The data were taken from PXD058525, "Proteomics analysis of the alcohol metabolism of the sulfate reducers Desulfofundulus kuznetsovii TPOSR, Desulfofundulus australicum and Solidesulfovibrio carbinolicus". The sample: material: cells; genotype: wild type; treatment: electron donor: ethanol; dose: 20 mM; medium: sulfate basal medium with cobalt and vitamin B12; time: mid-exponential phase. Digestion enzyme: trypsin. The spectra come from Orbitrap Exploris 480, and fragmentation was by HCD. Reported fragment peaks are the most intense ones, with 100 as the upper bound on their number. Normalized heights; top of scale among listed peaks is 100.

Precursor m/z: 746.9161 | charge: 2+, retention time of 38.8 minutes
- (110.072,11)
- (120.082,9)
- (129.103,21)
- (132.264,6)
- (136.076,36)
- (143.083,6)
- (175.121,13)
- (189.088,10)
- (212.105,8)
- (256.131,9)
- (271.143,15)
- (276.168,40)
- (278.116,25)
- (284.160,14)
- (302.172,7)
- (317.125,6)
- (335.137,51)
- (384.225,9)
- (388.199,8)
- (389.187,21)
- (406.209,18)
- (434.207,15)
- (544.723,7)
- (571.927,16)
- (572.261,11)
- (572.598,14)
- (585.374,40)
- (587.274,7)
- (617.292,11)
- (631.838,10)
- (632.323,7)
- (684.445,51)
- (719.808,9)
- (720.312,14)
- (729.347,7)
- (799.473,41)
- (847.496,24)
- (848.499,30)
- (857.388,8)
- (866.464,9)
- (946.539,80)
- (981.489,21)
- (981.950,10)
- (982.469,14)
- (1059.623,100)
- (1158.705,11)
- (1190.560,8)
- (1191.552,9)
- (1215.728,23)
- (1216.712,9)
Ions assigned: 120.082 = imm(F); 136.076 = imm(Y); 175.121 = y1; 271.143 = internal NGV; 278.116 = b2; 317.125 = b3-18; 335.137 = b3; 384.225 = internal NGVL; 406.209 = a4; 434.207 = b4; 585.374 = y5; 684.445 = y6; 799.473 = y7; 946.539 = y8; 1059.623 = y9; 1158.705 = y10; 1215.728 = y11
Rank 1: YNGVLFDVPTLVR
Reliability: near certain, 99%
Modified residues: none | Elemental formula: C70H109N17O19 | Theoretical neutral mass: 1491.8086 Da | Mass error: +6.1 ppm | Matched intensity: 56% | Bond coverage: 8 of 12 | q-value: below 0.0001 | From protein: PilZ domain-containing protein (C3Y92_00405, A0A4P6HFB0) | Neutral mass: 1491.818 Da | Order not shown by the fragments: Y1-N2, P9-V12